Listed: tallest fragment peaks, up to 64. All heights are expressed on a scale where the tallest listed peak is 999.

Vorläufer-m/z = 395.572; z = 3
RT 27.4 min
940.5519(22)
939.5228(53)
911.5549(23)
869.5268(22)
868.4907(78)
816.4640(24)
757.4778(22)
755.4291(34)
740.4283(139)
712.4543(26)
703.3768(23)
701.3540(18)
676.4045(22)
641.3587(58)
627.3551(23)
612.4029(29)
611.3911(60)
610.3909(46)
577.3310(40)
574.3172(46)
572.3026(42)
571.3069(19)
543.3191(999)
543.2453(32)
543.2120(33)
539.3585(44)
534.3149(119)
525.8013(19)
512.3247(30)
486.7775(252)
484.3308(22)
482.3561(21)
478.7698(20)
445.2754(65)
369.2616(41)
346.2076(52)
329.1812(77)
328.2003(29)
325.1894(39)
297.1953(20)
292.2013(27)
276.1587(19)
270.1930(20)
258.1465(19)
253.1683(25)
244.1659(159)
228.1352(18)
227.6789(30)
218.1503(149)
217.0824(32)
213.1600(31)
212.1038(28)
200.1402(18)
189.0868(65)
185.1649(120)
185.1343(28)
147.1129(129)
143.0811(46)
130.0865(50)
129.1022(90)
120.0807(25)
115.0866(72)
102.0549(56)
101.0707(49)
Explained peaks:
immonium Q: 101.0707
immonium E: 102.0549
y1-H2O: 129.1022
y1-NH3: 130.0865
y1: 147.1129
b3^2+: 185.1343
a2: 185.1649
y2-H2O: 200.1402
b2: 213.1600
y2: 218.1503
int(VQ): 228.1352
int(LR): 270.1930
b5-H2O^2+: 297.1953
y3-H2O: 328.2003
y3-NH3: 329.1812
y3: 346.2076
b3: 369.2616
y4: 445.2754
y8^2+: 486.7775
y9-H2O^2+: 534.3149
y9^2+: 543.3191
y5: 574.3172
b5: 611.3911
b6: 740.4283
Peptide matches:
  VLRLEEVQAK - confident
Mods: none; Chemical formula: C52H93N15O16; Calculated monoisotopic mass: 1183.6925 Da; Explained intensity: 65%; Backbone bonds with an ion: 8 of 9; Source protein: N-acetylgalactosamine kinase (GALK2, Q01415); Location: 265-274; Species: Homo sapiens; Order not shown by the fragments: L4-E5

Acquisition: The origin of the sample is Homo sapiens. Enzyme: trypsin. These are HCD spectra.